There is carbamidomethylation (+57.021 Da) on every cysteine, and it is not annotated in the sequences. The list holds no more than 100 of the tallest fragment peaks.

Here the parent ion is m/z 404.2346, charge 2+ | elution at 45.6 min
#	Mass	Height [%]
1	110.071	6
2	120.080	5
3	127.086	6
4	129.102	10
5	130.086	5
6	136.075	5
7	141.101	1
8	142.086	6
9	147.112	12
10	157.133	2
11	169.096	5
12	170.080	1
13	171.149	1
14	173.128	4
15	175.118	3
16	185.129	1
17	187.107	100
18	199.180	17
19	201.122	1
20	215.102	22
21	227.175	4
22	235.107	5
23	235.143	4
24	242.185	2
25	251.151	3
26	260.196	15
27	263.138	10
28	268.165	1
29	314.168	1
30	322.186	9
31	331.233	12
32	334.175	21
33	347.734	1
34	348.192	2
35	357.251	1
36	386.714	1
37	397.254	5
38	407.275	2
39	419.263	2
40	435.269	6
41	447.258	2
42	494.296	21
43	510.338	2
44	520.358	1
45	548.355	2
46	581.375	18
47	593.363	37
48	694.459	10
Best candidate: DVVYALK
How sure: 98%
Mods: none
Chemical formula: C38H62N8O11
Precursor mass error: +1.0 ppm
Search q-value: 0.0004
Protein's organism: Homo sapiens
Observed mass: 806.455 Da
Fragment ions: y1-H2O 129.102, y1-NH3 130.086, Imm-Y 136.075, y1 147.112, internal AL-CO 157.133, internal AL 185.129, a2 187.107, b2 215.102, internal YA 235.107, internal VY-CO 235.143, y2-H2O 242.185, y2 260.196, internal VY 263.138, b3 314.168, y3 331.233, internal VYA 334.175, internal YAL 348.192, internal VYAL 447.258, y4 494.296, y5 593.363

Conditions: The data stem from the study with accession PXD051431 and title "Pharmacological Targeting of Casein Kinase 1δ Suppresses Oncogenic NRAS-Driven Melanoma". Sample from Homo sapiens. Enzyme used for proteolysis: trypsin. Fragmentation by HCD; spectra measured on Q Exactive.